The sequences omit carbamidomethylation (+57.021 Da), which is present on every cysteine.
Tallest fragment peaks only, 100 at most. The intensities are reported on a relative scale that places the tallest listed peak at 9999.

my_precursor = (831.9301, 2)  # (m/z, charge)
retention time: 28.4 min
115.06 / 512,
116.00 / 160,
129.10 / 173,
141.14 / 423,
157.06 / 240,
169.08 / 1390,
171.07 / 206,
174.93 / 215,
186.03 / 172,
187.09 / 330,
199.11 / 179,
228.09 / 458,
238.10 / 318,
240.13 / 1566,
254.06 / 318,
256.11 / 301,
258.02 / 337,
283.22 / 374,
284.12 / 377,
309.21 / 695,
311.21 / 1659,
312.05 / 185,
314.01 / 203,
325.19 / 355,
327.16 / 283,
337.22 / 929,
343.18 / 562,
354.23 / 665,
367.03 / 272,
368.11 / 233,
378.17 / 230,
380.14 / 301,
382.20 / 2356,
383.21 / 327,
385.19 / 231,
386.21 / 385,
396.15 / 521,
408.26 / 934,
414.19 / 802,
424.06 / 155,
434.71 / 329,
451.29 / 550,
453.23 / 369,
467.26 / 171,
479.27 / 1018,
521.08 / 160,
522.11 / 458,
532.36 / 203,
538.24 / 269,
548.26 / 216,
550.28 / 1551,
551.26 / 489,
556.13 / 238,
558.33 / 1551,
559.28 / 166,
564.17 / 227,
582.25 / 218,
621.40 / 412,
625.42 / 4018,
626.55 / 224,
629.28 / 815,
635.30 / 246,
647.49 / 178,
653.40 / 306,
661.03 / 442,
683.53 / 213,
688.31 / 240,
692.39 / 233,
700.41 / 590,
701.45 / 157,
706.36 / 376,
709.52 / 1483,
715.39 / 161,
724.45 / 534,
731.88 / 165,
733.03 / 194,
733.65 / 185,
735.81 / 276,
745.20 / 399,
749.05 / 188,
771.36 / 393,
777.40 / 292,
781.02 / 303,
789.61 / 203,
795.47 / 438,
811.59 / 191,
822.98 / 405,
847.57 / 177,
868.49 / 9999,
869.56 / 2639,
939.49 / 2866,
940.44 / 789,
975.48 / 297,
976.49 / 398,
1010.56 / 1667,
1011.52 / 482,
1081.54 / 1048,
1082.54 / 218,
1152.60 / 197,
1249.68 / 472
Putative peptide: SSAPAPAAAAPAAAPAGSAR 99%
PTMs: none
Molecular formula: C70H115N23O24
Precursor error: -1.7 ppm
Backbone bonds with an ion: 11 of 19
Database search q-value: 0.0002
Precursor neutral mass: 1661.846 Da
Order taken from the database: S1-A3, P6-A7, P15-R20
Peak labels: b4-H2O+ 325.19; b4+ 343.18; a5+ 386.21; b5-H2O+ 396.15; b5+ 414.19; y10++ 434.71; y6+ 558.33; y6+ isotope 559.28; b7+ 582.25; y15++ 625.42; y7+ 629.28; b8-H2O+ 635.30; b8+ 653.40; y8+ 700.41; y8+ isotope 701.45; b9-H2O+ 706.36; y17++ 709.52; b9+ 724.45; y9+ 771.36; b10-H2O+ 777.40; b10+ 795.47; precursor-H2O++ 822.98; y10+ 868.49; y10+ isotope 869.56; y11+ 939.49; y11+ isotope 940.44; y12+ 1010.56; y12+ isotope 1011.52; y13+ 1081.54; y13+ isotope 1082.54; y15+ 1249.68

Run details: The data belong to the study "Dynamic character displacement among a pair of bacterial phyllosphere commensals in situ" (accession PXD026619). Organisms in this study: Rhizobium sp. Leaf68 and Sphingomonas sp. Leaf257. Digestion enzyme: trypsin. The instrument in this experiment was Orbitrap Fusion; ions were fragmented by HCD. Low-resolution MS/MS; allow 0.5 m/z on fragment masses.